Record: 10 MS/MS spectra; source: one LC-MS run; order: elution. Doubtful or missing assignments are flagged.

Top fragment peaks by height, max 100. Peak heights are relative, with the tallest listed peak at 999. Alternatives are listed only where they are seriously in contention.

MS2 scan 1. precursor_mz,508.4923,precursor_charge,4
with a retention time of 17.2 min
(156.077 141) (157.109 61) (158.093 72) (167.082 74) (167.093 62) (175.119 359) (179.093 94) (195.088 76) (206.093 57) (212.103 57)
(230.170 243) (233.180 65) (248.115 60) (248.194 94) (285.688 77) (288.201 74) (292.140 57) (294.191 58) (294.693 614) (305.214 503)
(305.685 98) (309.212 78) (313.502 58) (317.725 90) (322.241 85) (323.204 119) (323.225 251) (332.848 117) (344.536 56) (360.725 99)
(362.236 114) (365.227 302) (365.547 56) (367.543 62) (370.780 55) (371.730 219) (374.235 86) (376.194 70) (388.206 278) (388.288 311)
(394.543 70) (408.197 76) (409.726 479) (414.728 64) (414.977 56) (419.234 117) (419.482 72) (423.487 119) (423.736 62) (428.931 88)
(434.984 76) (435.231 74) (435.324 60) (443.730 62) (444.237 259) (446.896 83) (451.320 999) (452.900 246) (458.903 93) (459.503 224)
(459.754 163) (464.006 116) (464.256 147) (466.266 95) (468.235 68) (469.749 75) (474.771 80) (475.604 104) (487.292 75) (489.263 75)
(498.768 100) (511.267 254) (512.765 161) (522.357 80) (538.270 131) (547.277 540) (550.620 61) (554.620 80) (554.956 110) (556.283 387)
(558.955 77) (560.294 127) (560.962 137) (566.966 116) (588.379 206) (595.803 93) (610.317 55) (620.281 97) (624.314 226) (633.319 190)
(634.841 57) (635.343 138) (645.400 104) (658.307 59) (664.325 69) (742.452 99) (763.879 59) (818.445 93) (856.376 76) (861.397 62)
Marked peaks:
451.320	y(1) +K[TMTpro]
588.379	y(2) +H
294.693	y(2)++
645.400	y(3) +G
323.204	y(3)++
742.452	y(4) +P
371.730	y(4)++
362.236	b(1) +[TMTpro]-G
818.445	b(5)
409.726	b(5)++
474.771	y(6)-H3PO4++
444.237	b(6)-H3PO4++
512.765	b(7)-H3PO4++
292.140	int PGH
305.214	intact tag
Suggested sequence: [TMTpro]-GQRGDS[Phospho]HS[Phospho]PGHK[TMTpro]
ID confidence: 0.99
Theoretical neutral mass: 2029.9381 Da; Matched intensity: 29%; Backbone bonds with an ion: 6 of 11; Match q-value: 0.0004; Protein: Serine/arginine repetitive matrix protein 2 (Srrm2, Q8BTI8); Protein positions: 2674-2685; Taxon: Mus musculus; Order taken from the database: Q2-D5, S6-S8

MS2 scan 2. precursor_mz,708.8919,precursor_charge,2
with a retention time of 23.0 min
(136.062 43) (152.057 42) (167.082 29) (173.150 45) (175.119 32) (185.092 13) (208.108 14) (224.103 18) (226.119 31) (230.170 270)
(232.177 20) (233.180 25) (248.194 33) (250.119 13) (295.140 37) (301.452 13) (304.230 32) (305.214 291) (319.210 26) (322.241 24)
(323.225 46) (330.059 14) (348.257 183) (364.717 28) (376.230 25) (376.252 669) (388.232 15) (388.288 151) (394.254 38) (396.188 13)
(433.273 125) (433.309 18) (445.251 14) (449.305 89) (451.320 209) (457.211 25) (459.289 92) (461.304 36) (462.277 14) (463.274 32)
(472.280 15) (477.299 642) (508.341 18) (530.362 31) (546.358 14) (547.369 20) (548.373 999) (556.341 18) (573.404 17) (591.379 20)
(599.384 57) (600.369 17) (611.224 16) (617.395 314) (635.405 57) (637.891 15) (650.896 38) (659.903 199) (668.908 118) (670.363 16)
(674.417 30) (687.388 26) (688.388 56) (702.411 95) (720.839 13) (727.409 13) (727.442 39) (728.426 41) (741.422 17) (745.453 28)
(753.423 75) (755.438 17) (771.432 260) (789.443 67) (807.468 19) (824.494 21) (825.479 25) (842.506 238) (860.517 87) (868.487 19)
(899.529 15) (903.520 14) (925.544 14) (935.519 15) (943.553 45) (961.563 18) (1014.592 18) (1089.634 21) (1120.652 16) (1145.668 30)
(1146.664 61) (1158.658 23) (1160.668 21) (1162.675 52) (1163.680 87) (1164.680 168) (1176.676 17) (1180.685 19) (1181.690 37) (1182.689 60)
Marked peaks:
451.320	y(1) +K[TMTpro]
548.373	y(2) +P
376.252	b(1) +[TMTpro]-A
477.299	b(2) +T
702.411	b(4) +PQ
433.309	y(1)-H2O
530.362	y(2)-H2O
617.395	y(3)-H3PO4
745.453	y(4)-H3PO4
842.506	y(5)-H3PO4
943.553	y(6)-H3PO4
472.280	y(6)-H3PO4++
459.289	b(2)-H2O
556.341	b(3)-H2O
771.432	b(5)-H3PO4
868.487	b(6)-H3PO4
348.257	a(1)
449.305	a(2)
546.358	a(3)
674.417	a(4)
659.903	parent-H3PO4++
226.119	int PQ
305.214	intact tag
Suggested sequence: [TMTpro]-ATPQS[Phospho]PK[TMTpro]
ID confidence: 0.99
Theoretical neutral mass: 1415.7671 Da; Matched intensity: 61%; Backbone bonds with an ion: 5 of 6; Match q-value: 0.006; Protein: Inner centromere protein (Incenp, Q9WU62); Protein positions: 214-220; Taxon: Mus musculus; Order taken from the database: P3-Q4

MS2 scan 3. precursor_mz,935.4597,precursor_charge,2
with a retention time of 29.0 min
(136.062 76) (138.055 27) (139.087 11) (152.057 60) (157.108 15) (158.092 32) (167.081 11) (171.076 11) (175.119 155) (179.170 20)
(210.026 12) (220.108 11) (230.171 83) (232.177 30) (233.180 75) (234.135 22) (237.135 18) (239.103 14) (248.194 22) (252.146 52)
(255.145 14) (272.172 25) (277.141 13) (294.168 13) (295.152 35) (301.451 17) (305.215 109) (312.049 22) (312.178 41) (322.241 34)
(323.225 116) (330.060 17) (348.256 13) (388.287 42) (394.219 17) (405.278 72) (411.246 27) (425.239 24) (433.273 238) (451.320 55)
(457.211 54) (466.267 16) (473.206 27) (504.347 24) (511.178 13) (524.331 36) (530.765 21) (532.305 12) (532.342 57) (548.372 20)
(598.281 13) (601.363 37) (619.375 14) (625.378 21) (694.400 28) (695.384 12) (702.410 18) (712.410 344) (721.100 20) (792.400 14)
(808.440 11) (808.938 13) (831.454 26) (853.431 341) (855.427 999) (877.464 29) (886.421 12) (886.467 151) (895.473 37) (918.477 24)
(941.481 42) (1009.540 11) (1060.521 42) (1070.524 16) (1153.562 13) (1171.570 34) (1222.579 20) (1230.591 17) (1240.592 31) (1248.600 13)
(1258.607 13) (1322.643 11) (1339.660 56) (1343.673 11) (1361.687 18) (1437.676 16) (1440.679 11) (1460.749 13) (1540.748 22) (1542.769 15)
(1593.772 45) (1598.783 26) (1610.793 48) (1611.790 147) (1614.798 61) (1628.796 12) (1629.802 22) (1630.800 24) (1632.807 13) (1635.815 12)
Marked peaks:
175.119	y(1) +R
312.178	y(2) +H
411.246	y(3) +V
524.331	y(4) +L
625.378	y(5) +T
712.410	y(6) +S
941.481	y(8) +ND
1070.524	y(9) +E
433.273	b(1) +[TMTpro]-Q
532.342	b(2) +V
619.375	b(3) +S
157.108	y(1)-H2O
158.092	y(1)-NH3
294.168	y(2)-H2O
295.152	y(2)-NH3
394.219	y(3)-NH3
694.400	y(6)-H2O
695.384	y(6)-NH3
1153.562	y(10)-H3PO4
1240.592	y(11)-H3PO4
1339.660	y(12)-H3PO4
601.363	b(3)-H2O
702.410	b(4)-H3PO4
831.454	b(5)-H3PO4
1060.521	b(7)-H3PO4
1248.600	b(9)-H3PO4
1361.687	b(10)-H3PO4
1460.749	b(11)-H3PO4
405.278	a(1)
504.347	a(2)
886.467	parent-H3PO4++
305.215	intact tag
Suggested sequence: [TMTpro]-QVST[Phospho]ENDSTLVHR
ID confidence: 0.55
Competing matches: [TMTpro]-QVS[Phospho]TENDSTLVHR - 0.40
Protein: E3 ubiquitin-protein ligase MYCBP2 (Mycbp2, Q7TPH6); Protein positions: 1619-1631; Taxon: Mus musculus

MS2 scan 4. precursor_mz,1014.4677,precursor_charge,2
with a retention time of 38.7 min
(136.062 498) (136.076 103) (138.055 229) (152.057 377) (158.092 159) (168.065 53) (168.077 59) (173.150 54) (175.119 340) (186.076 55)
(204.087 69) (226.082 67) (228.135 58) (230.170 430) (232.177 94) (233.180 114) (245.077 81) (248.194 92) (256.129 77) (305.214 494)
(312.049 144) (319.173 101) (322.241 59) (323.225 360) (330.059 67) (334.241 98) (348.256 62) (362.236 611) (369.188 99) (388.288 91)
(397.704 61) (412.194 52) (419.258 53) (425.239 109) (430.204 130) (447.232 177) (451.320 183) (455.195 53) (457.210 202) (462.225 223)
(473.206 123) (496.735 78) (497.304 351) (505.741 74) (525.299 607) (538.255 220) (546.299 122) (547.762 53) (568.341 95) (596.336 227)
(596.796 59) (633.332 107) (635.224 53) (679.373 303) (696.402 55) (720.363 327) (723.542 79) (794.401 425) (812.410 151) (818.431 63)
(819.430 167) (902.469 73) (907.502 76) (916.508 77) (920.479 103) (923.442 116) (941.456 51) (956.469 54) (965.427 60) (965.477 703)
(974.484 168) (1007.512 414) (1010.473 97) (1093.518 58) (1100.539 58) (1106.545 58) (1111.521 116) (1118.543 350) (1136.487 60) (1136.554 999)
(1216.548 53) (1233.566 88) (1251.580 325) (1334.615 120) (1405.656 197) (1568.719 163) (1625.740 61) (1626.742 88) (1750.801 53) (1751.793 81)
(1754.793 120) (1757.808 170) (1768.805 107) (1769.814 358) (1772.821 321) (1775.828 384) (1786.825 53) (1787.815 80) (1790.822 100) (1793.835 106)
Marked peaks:
175.119	y(1) +R
319.173	y(3) +GS
447.232	y(4) +Q
546.299	y(5) +V
633.332	y(6) +S
720.363	y(7) +S
819.430	y(8) +V
920.479	y(9) +T
1007.512	y(10) +S
1136.554	y(11) +E
1251.580	y(12) +D
362.236	b(1) +[TMTpro]-G
525.299	b(2) +Y
596.336	b(3) +A
158.092	y(1)-NH3
430.204	y(4)-NH3
902.469	y(9)-H2O
1118.543	y(11)-H2O
1233.566	y(12)-H2O
1334.615	y(13)-H3PO4
1405.656	y(14)-H3PO4
1568.719	y(15)-H3PO4
679.373	b(4)-H3PO4
794.401	b(5)-H3PO4
923.442	b(6)-H3PO4
1010.473	b(7)-H3PO4
1111.521	b(8)-H3PO4
334.241	a(1)
497.304	a(2)
568.341	a(3)
965.477	parent-H3PO4++
228.135	int VQ
245.077	int DE
136.076	immonium Y
305.214	intact tag
Suggested sequence: [TMTpro]-GYAT[Phospho]DESTVSSVQGSR
ID confidence: 0.99
Theoretical neutral mass: 2026.9169 Da; Matched intensity: 53%; Backbone bonds with an ion: 14 of 15; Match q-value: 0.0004; Protein: RNA-binding protein FXR1 (Fxr1, Q61584); Protein positions: 395-410; Taxon: Mus musculus; Order taken from the database: G14-S15

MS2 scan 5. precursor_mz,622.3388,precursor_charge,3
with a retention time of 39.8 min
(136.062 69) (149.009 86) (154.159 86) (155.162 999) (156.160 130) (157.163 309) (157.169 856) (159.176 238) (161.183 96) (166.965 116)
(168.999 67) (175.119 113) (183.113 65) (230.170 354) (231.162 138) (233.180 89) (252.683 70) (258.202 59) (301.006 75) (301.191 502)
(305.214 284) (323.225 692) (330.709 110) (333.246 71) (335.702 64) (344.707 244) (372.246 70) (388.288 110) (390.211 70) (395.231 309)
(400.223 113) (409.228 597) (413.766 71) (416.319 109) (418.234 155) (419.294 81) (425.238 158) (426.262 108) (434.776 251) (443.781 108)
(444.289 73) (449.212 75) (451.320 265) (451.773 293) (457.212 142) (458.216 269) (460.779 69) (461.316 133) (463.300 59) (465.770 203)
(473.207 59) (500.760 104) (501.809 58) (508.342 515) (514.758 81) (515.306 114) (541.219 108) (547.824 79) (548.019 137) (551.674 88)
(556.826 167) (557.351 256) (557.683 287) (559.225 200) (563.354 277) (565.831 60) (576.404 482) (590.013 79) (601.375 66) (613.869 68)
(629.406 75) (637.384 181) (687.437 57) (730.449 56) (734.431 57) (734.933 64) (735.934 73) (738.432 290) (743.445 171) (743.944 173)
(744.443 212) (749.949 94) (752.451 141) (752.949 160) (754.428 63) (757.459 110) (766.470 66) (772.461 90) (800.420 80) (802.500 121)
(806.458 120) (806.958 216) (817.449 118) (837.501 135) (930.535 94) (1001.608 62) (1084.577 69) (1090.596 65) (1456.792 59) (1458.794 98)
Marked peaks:
451.320	y(1) +K[TMTpro]
508.342	y(2) +G
637.384	y(3) +E
738.432	y(4) +T
837.501	y(5) +V
461.316	b(1) +[TMTpro]-R
231.162	b(1)++
458.216	b(5)++
514.758	b(6)++ +I
601.375	b(3)-H3PO4
301.191	b(3)-H3PO4++
344.707	b(4)-H3PO4++
817.449	b(5)-H3PO4
409.228	b(5)-H3PO4++
449.212	b(5)-H2O++
930.535	b(6)-H3PO4
465.770	b(6)-H3PO4++
515.306	b(7)-H3PO4++
565.831	b(8)-H3PO4++
305.214	intact tag
Suggested sequence: [TMTpro]-RAS[Phospho]SEIVTEGK[TMTpro]
ID confidence: 0.95
Theoretical neutral mass: 1863.9952 Da; Matched intensity: 26%; Backbone bonds with an ion: 7 of 10; Protein: Sentrin-specific protease 7 (Senp7, Q8BUH8); Protein positions: 10-20; Taxon: Mus musculus; Order taken from the database: A2-E5

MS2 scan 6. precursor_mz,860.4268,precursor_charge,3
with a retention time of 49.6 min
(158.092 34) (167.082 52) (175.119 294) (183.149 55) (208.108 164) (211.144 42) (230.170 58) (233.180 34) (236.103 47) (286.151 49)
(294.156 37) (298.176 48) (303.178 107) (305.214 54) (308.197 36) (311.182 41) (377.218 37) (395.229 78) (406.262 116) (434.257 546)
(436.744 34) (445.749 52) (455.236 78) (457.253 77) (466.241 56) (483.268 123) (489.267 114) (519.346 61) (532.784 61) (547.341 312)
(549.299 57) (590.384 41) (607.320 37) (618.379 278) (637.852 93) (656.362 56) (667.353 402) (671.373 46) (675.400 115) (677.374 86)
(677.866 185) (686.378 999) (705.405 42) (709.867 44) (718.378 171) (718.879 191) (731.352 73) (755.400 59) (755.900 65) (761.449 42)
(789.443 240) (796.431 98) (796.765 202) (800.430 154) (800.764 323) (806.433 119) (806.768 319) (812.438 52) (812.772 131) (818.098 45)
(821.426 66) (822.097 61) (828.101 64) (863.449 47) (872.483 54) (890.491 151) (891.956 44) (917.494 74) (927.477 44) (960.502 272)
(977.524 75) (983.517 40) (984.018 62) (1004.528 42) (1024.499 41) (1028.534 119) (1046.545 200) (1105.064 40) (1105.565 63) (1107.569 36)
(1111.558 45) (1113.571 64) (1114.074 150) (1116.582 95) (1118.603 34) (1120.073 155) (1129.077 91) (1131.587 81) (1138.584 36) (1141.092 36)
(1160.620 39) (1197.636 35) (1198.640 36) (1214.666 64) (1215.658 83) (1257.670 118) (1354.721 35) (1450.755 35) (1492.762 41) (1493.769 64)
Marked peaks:
175.119	y(1) +R
303.178	y(2) +Q
731.352	y(6)
718.378	y(13)++
434.257	b(1) +[TMTpro]-E
547.341	b(2) +L
618.379	b(3) +A
675.400	b(4) +G
789.443	b(5) +N
890.491	b(6) +T
977.524	b(7) +S
158.092	y(1)-NH3
286.151	y(2)-NH3
483.268	y(4)-CH4SO
667.353	y(6)-CH4SO
1024.499	y(9)-NH3
686.378	y(13)-CH4SO++
709.867	y(13)-NH3++
872.483	b(6)-H2O
960.502	b(7)-NH3
1046.545	b(8)-H3PO4
406.262	a(1)
519.346	a(2)
590.384	a(3)
761.449	a(5)
298.176	int PLS
308.197	int PPL
311.182	int PGR
395.229	int PPLS
549.299	int PPLSPG
305.214	intact tag
718.879	y(13)++ iso1
Suggested sequence: [TMTpro]-ELAGNTSS[Phospho]PPLSPGRPSPM[Oxidation]QR
ID confidence: 0.95
Theoretical neutral mass: 2578.2535 Da; Matched intensity: 50%; Backbone bonds with an ion: 11 of 20; Protein: BCL11 transcription factor A (Bcl11a, Q9QYE3); Protein positions: 321-341; Taxon: Mus musculus; Order taken from the database: P9-R15, P16-M19

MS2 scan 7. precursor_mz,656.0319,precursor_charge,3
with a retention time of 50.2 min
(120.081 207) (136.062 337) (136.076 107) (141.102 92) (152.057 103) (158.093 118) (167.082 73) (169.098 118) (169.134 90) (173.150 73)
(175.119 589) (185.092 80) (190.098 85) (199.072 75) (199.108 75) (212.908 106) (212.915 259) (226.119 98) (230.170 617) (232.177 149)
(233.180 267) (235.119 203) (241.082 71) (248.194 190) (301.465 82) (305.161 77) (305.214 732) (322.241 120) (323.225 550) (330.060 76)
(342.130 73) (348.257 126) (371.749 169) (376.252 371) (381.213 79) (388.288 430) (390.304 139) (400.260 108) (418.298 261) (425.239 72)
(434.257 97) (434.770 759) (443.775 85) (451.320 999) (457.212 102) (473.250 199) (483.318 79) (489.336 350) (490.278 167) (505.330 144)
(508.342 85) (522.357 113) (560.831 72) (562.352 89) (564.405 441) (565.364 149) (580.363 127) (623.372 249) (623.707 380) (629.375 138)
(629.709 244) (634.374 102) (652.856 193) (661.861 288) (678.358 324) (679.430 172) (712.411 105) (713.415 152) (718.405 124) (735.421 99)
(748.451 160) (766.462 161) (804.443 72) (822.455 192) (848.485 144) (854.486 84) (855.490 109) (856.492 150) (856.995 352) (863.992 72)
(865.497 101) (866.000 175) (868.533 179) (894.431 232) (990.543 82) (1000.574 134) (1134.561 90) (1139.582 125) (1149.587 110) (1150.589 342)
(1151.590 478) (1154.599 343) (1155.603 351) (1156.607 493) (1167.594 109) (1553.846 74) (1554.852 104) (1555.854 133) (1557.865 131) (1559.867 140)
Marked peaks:
451.320	y(1) +K[TMTpro]
564.405	y(2) +L
679.430	y(3) +D
766.462	y(4) +S
1000.574	y(6) +PH
376.252	b(1) +[TMTpro]-A
489.336	b(2) +L
371.749	b(4)++ +PR
400.260	b(5)++ +G
748.451	y(4)-H2O
868.533	b(6)-H3PO4
434.770	b(6)-H3PO4++
652.856	b(10)-H3PO4++
348.257	a(1)
623.372	parent-H3PO4+++
305.214	intact tag
623.707	parent-H3PO4+++ iso1
Suggested sequence: [TMTpro]-ALPRGS[Phospho]PHSDLK[TMTpro]
ID confidence: 0.99
Theoretical neutral mass: 1965.0694 Da; Matched intensity: 29%; Backbone bonds with an ion: 9 of 11; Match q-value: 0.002; Protein: Nuclear receptor corepressor 1 (Ncor1, Q60974); Protein positions: 1287-1298; Taxon: Mus musculus; Order taken from the database: P3-R4, P7-H8

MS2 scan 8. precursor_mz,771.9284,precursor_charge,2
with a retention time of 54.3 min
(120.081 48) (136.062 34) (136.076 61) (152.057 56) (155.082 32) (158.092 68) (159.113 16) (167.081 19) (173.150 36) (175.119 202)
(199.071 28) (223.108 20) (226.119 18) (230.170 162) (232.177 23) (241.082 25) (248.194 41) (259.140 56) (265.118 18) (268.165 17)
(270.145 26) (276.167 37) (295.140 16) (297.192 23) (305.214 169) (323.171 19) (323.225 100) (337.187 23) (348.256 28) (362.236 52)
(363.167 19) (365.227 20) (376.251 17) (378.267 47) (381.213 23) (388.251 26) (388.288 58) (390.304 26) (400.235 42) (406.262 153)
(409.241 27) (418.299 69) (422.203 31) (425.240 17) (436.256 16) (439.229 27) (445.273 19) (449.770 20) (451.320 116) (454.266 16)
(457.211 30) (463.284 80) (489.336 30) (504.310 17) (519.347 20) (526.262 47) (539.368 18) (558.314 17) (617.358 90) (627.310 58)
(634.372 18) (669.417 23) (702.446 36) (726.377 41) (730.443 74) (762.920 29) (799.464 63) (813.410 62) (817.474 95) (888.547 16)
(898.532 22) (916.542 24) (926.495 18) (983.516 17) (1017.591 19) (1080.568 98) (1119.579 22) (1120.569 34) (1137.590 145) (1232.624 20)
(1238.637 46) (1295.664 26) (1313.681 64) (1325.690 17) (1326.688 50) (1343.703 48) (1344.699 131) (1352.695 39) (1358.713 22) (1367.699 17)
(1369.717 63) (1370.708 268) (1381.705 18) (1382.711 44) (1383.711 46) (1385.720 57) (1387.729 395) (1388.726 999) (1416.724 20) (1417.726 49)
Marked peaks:
175.119	y(1) +R
276.167	y(2) +T
439.229	y(3) +Y
526.262	y(4) +S
627.310	y(5) +T
726.377	y(6) +V
813.410	y(7) +S
926.495	y(8) +L
983.516	y(9) +G
1080.568	y(10) +P
1137.590	y(11) +G
406.262	b(1) +[TMTpro]-T
463.284	b(2) +G
617.358	b(4) +PG
730.443	b(5) +L
817.474	b(6) +S
916.542	b(7) +V
1017.591	b(8) +T
158.092	y(1)-NH3
259.140	y(2)-NH3
422.203	y(3)-NH3
1119.579	y(11)-H2O
1120.569	y(11)-NH3
445.273	b(2)-H2O
799.464	b(6)-H2O
898.532	b(7)-H2O
378.267	a(1)
702.446	a(5)
888.547	a(7)
762.920	parent-H2O++
268.165	int PGL
454.266	int PGLSV
136.076	immonium Y
305.214	intact tag
Suggested sequence: [TMTpro]-TGPGLSVTSYTR
ID confidence: 0.99
Theoretical neutral mass: 1541.8374 Da; Matched intensity: 33%; Backbone bonds with an ion: 11 of 11; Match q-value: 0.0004; Protein: CD177 antigen (Cd177, Q8R2S8); Protein positions: 469-480; Taxon: Mus musculus; Order taken from the database: none

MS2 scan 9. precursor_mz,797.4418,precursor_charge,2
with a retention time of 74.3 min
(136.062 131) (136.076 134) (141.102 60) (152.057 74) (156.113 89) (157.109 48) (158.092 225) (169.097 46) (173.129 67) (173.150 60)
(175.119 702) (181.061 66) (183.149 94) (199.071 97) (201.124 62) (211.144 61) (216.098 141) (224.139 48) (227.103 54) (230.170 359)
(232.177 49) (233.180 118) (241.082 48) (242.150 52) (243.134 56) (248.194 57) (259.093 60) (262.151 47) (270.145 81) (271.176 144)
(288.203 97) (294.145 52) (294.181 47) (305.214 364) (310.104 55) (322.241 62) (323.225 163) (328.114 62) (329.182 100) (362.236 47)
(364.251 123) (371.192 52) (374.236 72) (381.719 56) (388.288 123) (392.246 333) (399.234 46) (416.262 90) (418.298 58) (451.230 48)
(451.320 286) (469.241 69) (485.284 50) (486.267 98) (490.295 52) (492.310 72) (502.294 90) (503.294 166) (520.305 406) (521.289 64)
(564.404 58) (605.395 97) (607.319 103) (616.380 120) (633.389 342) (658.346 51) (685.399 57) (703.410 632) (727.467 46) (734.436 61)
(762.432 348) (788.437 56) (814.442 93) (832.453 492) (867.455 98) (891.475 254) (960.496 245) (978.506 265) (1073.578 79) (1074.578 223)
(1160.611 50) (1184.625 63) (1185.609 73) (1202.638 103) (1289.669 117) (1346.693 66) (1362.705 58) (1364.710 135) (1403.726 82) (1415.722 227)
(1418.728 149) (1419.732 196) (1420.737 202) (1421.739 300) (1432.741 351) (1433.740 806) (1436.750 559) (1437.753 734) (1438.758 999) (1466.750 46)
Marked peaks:
451.320	y(1) +K[TMTpro]
564.404	y(2) +L
832.453	y(4) +T[Phospho]S
1074.578	y(6) +LE
1202.638	y(7) +Q
392.246	b(1) +[TMTpro]-S
520.305	b(2) +Q
633.389	b(3) +L
762.432	b(4) +E
814.442	y(4)-H2O
1184.625	y(7)-H2O
1185.609	y(7)-NH3
502.294	b(2)-H2O
364.251	a(1)
492.310	a(2)
605.395	a(3)
734.436	a(4)
788.437	parent-H2O++
371.192	int QLE
305.214	intact tag
Suggested sequence: [TMTpro]-SQLET[Phospho]SLK[TMTpro]
ID confidence: 0.50
Competing matches: [TMTpro]-SQLETS[Phospho]LK[TMTpro] - 0.45
Protein: Aflatoxin B1 aldehyde reductase member 2 (Akr7a2, Q8CG76); Protein positions: 129-136; Taxon: Mus musculus

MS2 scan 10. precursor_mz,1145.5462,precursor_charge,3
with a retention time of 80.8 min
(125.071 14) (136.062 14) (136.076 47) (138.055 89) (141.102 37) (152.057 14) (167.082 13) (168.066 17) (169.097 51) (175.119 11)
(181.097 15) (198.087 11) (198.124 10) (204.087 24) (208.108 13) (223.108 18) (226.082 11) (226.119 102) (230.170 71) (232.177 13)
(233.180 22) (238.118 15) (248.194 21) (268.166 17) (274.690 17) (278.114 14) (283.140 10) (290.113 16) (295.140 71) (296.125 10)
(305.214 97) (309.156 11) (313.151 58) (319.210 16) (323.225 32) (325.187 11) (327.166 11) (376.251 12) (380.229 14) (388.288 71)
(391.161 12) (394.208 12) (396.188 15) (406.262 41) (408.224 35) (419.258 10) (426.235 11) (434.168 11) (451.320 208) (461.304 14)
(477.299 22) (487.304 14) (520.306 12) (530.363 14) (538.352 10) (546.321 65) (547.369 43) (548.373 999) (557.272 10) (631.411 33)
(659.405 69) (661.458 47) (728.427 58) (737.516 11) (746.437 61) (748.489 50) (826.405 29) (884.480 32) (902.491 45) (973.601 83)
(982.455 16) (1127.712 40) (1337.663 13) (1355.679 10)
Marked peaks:
451.320	y(1) +K[TMTpro]
548.373	y(2) +P
274.690	y(2)++
661.458	y(3) +L
748.489	y(4) +S
973.601	y(6) +PQ
487.304	y(6)++
406.262	b(1) +[TMTpro]-T
477.299	b(2) +A
530.363	y(2)-H2O
546.321	b(3)-H3PO4
659.405	b(4)-H3PO4
746.437	b(5)-H3PO4
826.405	b(5)-H2O
141.102	int PA-CO
169.097	int PA
198.124	int PQ-CO
226.119	int PQ
268.166	int PAV
295.140	int PQS-H2O
309.156	int TPQ-H2O
313.151	int PQS
325.187	int PAVG
327.166	int TPQ
426.235	int PQSL
136.076	immonium Y
305.214	intact tag
Suggested sequence: [TMTpro]-TAS[Phospho]ISSS[Phospho]PSEGTPAVGSYGC[Carbamidomethyl]TPQSLPK[TMTpro]
ID confidence: 0.30
Competing matches: [TMTpro]-TAS[Phospho]ISSSPSEGTPAVGSYGC[Carbamidomethyl]T[Phospho]PQSLPK[TMTpro] - 0.15; [TMTpro]-TAS[Phospho]ISSSPSEGT[Phospho]PAVGSYGC[Carbamidomethyl]TPQSLPK[TMTpro] - 0.15; [TMTpro]-TAS[Phospho]ISS[Phospho]SPSEGTPAVGSYGC[Carbamidomethyl]TPQSLPK[TMTpro] - 0.10

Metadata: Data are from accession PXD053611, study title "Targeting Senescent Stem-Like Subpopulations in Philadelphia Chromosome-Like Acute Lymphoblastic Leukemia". The sample originates from Mus musculus. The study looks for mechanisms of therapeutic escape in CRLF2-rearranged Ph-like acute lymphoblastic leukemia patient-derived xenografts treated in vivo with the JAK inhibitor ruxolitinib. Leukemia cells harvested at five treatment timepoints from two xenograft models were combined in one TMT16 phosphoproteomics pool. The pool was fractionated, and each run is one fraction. Cells were lysed, digested, desalted and labelled with TMT16, then pooled. The pool was separated by high-pH HPLC into 40 fractions concatenated to 20. Phosphopeptides were enriched with TiO2 and analysed on a Q Exactive HF. Sample conditions: run type: fraction series; material: leukemia cells from xenograft; health: CRLF2-rearranged Ph-like B-cell acute lymphoblastic leukemia; treatment: ruxolitinib in vivo; extract: TiO2 phosphopeptide enrichment; mixed channels: ruxolitinib 0, 3, 7, 28, 56 days in two xenograft models; fraction: 16. Peptides were produced with trypsin as the protease. MS2 spectra: HCD, acquired on Q Exactive HF.